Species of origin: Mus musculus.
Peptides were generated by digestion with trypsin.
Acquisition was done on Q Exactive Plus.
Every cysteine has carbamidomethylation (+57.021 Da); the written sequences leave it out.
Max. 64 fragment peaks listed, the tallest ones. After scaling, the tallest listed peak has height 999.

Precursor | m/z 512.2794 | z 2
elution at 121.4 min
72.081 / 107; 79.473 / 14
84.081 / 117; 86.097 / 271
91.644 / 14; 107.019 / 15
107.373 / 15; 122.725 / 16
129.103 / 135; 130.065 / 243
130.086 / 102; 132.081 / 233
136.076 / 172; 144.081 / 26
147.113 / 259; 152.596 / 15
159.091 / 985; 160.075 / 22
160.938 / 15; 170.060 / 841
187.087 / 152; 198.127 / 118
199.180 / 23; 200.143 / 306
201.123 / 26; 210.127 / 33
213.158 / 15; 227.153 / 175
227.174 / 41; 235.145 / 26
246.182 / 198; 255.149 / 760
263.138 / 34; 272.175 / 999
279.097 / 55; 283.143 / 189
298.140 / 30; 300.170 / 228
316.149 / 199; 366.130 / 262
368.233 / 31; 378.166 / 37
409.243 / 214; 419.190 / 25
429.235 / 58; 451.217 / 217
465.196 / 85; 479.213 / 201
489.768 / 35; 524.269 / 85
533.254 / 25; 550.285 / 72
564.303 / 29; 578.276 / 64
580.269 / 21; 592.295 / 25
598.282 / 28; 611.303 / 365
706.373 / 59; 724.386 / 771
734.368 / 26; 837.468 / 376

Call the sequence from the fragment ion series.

Taking the precursor at m/z 512.2794 with its charge of 2+, we get a neutral mass of 1022.544 Da.

y series read C-terminus first; origin at water plus a proton (19.018):
y1 147.113: +128.095 = K
y2 246.182: +99.069 = V
y3 409.243: +163.061 = Y
y4 524.269: +115.026 = D
y5 611.303: +87.034 = S
y6 724.386: +113.083 = L/I
y7 837.468: +113.082 = L/I
Going from the last y ion to the whole peptide (MH+): 186.08 = W

The spectrum is assigned to WLLSDYVK, calculated mass 1022.544 Da. Caveat: nothing in these steps tells L from I.

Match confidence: near certain, 99%
Peak identities:
  72.081 V immonium
  84.081 K-17 immonium
  86.097 L/I immonium
  129.103 y1-18
  130.086 y1-17
  136.076 Y immonium
  147.113 y1
  159.091 W immonium
  199.180 int. LL-28
  201.123 int. LS
  227.174 int. LL
  235.145 int. YV-28
  246.182 y2
  263.138 int. YV
  272.175 a2
  279.097 int. DY
  298.140 int. LSD-18
  300.170 b2
  316.149 int. LSD
  366.130 int. SDY
  378.166 int. DYV
  409.243 y3
  429.235 int. LLSD
  465.196 int. SDYV
  479.213 int. LSDY
  524.269 y4
  611.303 y5
  706.373 y6-18
  724.386 y6
  837.468 y7